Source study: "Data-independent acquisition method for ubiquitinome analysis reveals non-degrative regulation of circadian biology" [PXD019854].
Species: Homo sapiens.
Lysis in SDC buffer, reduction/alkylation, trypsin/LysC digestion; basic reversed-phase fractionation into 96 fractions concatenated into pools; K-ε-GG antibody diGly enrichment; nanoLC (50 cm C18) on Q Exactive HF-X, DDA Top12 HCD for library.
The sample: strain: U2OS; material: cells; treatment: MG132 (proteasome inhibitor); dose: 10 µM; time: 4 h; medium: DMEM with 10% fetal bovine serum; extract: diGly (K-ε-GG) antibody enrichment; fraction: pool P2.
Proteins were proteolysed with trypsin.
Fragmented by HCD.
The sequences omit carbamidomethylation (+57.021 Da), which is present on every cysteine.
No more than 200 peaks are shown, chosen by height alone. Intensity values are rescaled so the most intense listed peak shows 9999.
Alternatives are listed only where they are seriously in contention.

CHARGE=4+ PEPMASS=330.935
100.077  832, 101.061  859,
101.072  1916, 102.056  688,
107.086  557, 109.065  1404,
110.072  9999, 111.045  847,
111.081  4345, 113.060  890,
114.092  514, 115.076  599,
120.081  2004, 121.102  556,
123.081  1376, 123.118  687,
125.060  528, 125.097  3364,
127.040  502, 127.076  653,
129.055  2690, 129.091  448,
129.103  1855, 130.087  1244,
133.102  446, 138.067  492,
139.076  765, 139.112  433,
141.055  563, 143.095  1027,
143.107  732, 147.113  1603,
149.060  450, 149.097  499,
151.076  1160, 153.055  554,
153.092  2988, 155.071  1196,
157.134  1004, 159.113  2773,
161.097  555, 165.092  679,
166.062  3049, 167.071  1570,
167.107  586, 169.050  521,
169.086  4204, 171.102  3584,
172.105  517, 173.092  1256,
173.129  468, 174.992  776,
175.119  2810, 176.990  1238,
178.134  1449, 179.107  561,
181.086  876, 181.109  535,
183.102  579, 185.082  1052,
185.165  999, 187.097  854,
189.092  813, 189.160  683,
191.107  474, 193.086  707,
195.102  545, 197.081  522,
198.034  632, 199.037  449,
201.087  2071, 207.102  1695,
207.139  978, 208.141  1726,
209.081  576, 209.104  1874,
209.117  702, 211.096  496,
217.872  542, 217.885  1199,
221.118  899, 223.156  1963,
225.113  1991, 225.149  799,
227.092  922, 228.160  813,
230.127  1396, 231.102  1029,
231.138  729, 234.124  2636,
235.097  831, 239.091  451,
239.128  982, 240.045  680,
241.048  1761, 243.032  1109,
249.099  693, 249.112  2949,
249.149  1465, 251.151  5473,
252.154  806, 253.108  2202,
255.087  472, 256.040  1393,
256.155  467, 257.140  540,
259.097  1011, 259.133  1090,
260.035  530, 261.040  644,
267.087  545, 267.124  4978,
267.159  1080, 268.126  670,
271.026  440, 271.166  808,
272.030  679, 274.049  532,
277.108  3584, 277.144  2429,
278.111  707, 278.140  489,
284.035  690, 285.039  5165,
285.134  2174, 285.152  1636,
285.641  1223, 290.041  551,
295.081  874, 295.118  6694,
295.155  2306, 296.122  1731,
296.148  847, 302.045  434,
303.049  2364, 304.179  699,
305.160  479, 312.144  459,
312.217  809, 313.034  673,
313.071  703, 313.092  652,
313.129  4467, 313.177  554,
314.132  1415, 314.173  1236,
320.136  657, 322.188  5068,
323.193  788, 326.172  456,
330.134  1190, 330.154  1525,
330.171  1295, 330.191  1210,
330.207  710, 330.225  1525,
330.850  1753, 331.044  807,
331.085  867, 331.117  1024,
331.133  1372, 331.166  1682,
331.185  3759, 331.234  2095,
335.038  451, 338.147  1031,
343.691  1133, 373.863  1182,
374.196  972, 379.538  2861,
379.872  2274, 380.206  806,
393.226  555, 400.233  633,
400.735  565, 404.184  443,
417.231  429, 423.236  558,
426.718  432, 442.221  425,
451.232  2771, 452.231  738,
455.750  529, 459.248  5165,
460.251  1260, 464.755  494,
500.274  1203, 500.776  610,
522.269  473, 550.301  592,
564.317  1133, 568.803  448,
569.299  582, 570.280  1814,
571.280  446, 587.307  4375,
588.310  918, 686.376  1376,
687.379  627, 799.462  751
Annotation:
175.119	y1 +R
459.248	y3 +HF
230.127	y3++
587.307	y4 +Q
686.376	y5 +V
343.691	y5++
799.462	y6 +L
400.233	y6++
267.159	y6+++
464.755	y7++ +E
568.803	y9++ +HA
379.538	y9+++
417.231	y10+++ +L
313.177	y10++++
322.188	b3 +ALH
393.226	b4 +A
522.269	b5 +E
500.274	b9++
305.160	y2-NH3
442.221	y3-NH3
569.299	y4-H2O
570.280	y4-NH3
285.641	y4-NH3++
455.750	y7-H2O++
304.179	b3-H2O
157.134	a2
314.173	internal-AEL
320.136	internal-HAE-H2O
338.147	internal-HAE
451.232	internal-LHAE
101.072	imm(Q)
102.056	imm(E)
110.072	imm(H)
120.081	imm(F)
323.193	b3 isotope
379.872	y9+++ isotope
380.206	y9+++ 2nd isotope
400.735	y6++ isotope
452.231	internal-LHAE isotope
460.251	y3 isotope
500.776	b9++ isotope
571.280	y4-NH3 isotope
588.310	y4 isotope
687.379	y5 isotope
Likeliest peptide: ALHAELVQHFR (99%)
Elemental formula: C60H93N19O15
Calculated mass: 1319.7099 Da
Explained intensity: 25%
Bond coverage: 10 of 10
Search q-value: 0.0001
Taxon: Homo sapiens
Measured neutral mass: 1319.711 Da
Order taken from the database: none